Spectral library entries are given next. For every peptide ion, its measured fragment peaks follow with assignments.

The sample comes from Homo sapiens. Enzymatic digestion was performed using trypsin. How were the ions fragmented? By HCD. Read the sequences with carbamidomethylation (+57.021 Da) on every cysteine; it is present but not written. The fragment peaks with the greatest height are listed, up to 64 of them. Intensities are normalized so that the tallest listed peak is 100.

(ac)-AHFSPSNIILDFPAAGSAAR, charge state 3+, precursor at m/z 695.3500
[
159.091	13
169.097	6 (int. PA)
169.393	2
171.112	5
173.128	13
175.118	16 (y1)
178.729	2
181.134	3
187.144	3
197.127	4
199.181	5 (int. II-28)
201.123	7 (int. LD-28)
213.086	3
217.134	3
227.175	6 (int. II)
229.117	4 (int. LD)
231.113	4
233.104	3 (b2-18)
240.132	3 (int. PAA)
245.076	4
249.123	16
259.108	3
277.118	5
342.202	6 (int. ILD)
350.690	6 (y8^2)
408.914	3
418.235	3
448.715	6 (b8^2)
461.246	8 (y5)
467.199	8 (b4-18)
485.213	5 (b4)
505.757	4
532.285	19 (y6)
551.731	4
569.701	5
603.323	23 (y7)
679.330	6
700.373	100 (y8)
702.373	5
712.429	5
745.387	5
753.409	5
765.321	11 (b7-18)
783.341	57 (b7)
847.437	37 (y9)
878.418	20 (b8-18)
884.408	5
896.422	59 (b8)
918.452	6
962.462	36 (y10)
991.500	6 (b9-18)
1009.503	18 (b9)
1054.565	6
1075.560	36 (y11)
1076.547	7
1108.576	6
1118.561	13
1237.614	8 (b11)
1774.744	4
]
Conf.: high, 90%

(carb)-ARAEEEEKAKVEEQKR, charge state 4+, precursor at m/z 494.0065
[
101.006	14
102.055	22 (E immonium)
103.021	5
104.070	6
110.071	8
112.039	6
120.081	13
122.081	100
129.102	64
130.050	5
130.086	12
134.993	10
136.076	5
147.113	22
150.076	5
155.045	6
171.149	9
175.119	15 (y1)
183.076	7
195.026	30
199.143	5
200.103	9
200.139	10
218.149	10
240.133	5
250.986	5
299.986	31
331.959	7
409.565	15
410.218	5
415.900	5
431.272	6 (y3)
446.232	8
452.580	6
453.742	5
458.761	5 (y7^2)
459.262	5 (y7^2 iso1)
471.230	9 (b4)
479.006	5
483.259	8
483.505	5
485.256	5
485.754	18
489.242	6
489.502	16 (p-18^4)
489.751	26 (p-17^4)
490.002	26 (p-17^4 iso1)
531.289	14
545.304	6
558.328	6 (y9^2)
558.831	7 (y9^2 iso1)
560.313	8 (y4)
590.313	5
600.274	15 (b5)
622.848	6 (y10^2)
660.335	6
671.416	10
689.355	11 (y5)
729.312	14 (b6)
747.365	10
759.398	5
786.331	11
788.429	5 (y6)
858.358	7 (b7)
]
Conf.: very high, 99%

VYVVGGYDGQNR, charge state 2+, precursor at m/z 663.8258
[
100.076	3
100.113	10
101.072	3 (Q immonium)
110.072	8
113.108	2
117.115	2
120.081	8
121.122	2
127.087	2
129.103	14 (int. VG-28)
130.086	2
136.076	35 (Y immonium)
144.102	2
147.113	5
157.098	2 (int. VG)
166.061	1
167.093	5
171.150	14 (int. VV-28)
175.119	8 (y1)
185.093	2
186.124	2
195.088	6
199.144	7 (int. VV)
201.124	1
216.099	2
219.194	2
222.088	3
226.119	2
230.078	1
235.145	62 (a2)
239.114	12
244.166	3
245.129	2 (b2-18)
246.182	2
263.140	100 (b2)
272.135	1 (y2-17)
289.162	1 (y2)
317.186	3
331.198	2
362.208	39 (b3)
385.209	1
418.230	2
419.228	3 (int. YVVG)
474.243	31 (y4)
525.767	2
526.265	2
582.309	1
589.268	8 (y5)
636.259	5
656.346	10
721.878	6
750.388	3
752.334	7 (y6)
754.430	10
798.917	5
809.354	20 (y7)
812.364	2
824.455	2
827.424	2
849.352	3 (y8-17)
866.376	90 (y8)
917.396	2
965.444	66 (y9)
1064.513	35 (y10)
]
Conf.: very high, 99%

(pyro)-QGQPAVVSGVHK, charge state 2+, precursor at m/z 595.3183
[
84.045	16 (a1)
84.081	38 (K-17 immonium)
86.097	100
101.071	30 (Q immonium)
102.055	10
104.053	14
110.071	39 (H immonium)
115.086	14
120.080	15
129.065	9
129.102	52 (y1-18)
130.086	15 (y1-17)
131.118	15
136.075	16
141.102	26 (int. PA-28)
143.117	10 (int. AV-28)
147.112	31 (y1)
156.076	10
159.076	9
169.060	7 (b2)
169.097	38 (int. PA)
169.133	8
171.112	6 (int. AV)
173.128	8
175.119	26
185.164	8
186.087	22 (int. GQ)
197.128	7
199.180	8
201.123	9
202.081	15
216.097	9
240.169	7
242.149	17
244.165	10
246.124	10
266.160	15 (y2-18)
268.165	19 (int. PAV)
274.121	8
284.172	21 (y2)
297.119	77 (b3)
341.218	9
366.178	6 (a4)
394.170	37 (b4)
437.210	11 (a5)
440.262	7 (y4)
447.264	43 (y9^2)
465.208	45 (b5)
493.780	8
527.292	36 (y5)
529.229	5
529.297	12
531.283	9 (y11-17^2)
551.240	10
564.273	12 (b6)
586.241	9
626.360	57 (y6)
663.357	7
715.360	9
725.428	38 (y7)
796.464	19 (y8)
893.516	23 (y9)
898.364	7
950.513	17
]
Conf.: very high, 99%